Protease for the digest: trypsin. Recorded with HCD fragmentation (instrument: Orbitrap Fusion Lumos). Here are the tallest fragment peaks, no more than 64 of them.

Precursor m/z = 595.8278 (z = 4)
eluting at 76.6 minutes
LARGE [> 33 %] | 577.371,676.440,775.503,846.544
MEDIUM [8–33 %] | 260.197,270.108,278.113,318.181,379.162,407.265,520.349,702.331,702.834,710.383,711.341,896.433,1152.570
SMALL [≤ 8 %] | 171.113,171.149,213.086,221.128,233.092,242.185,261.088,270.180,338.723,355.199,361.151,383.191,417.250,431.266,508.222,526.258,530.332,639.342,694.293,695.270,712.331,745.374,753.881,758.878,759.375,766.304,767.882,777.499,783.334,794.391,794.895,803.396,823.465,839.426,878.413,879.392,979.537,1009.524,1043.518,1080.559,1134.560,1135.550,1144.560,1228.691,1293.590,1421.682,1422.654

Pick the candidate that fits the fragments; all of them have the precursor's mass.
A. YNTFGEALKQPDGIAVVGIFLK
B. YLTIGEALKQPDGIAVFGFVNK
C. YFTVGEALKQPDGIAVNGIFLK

Answer: A
Matches among the b and y ions: 16 for A, 0 for B and 6 for C.

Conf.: high, 99%
Interpreted peaks:
260.197	y2
407.265	y3
520.349	y4
577.371	y5
676.440	y6
338.723	y6^2
775.503	y7
846.544	y8
278.113	b2
379.162	b3
783.334	b7
1152.570	b10
1421.682	b13
711.341	b13^2
767.882	b14^2
803.396	b15^2
242.185	y2-H2O
261.088	b2-NH3
361.151	b3-H2O
508.222	b4-H2O
695.270	b6-NH3
766.304	b7-NH3
879.392	b8-NH3
1134.560	b10-H2O
1135.550	b10-NH3
702.331	b13-H2O^2
758.878	b14-H2O^2
794.391	b15-H2O^2
171.113	int(GI)
213.086	int(PD)
270.108	int(PDG)
270.180	int(AVV)
318.181	int(GIF)
383.191	int(PDGI)
417.250	int(VGIF)
431.266	int(GIFL)
702.834	b13-H2O^2 M+1
759.375	b14-H2O^2 M+1
794.895	b15-H2O^2 M+1